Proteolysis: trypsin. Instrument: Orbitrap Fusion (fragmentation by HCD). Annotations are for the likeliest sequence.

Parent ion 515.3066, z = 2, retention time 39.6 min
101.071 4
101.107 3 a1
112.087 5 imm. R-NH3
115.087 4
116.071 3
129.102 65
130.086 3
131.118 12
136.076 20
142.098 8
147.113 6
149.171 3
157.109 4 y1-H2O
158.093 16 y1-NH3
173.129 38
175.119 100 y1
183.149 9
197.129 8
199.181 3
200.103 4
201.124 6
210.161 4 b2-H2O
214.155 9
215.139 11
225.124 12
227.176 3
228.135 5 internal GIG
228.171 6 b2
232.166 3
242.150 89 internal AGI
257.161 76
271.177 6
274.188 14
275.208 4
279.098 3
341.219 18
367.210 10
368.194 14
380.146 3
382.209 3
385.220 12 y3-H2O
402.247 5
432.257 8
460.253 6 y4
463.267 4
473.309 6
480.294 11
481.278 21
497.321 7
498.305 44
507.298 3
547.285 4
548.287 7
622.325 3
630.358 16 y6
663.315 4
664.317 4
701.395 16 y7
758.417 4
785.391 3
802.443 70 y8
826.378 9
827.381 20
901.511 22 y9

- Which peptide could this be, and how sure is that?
  KVTAGIGVER (98%)

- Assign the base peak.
  m/z 175.119, ion y1, the last residue (R), charge 1+.

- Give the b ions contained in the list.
  b2.

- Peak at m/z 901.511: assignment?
  That's y9 at m/z 901.511, in other words the last 9 residues (VTAGIGVER), charge 1+.

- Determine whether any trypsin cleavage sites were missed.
  Missed sites: 1, after K1.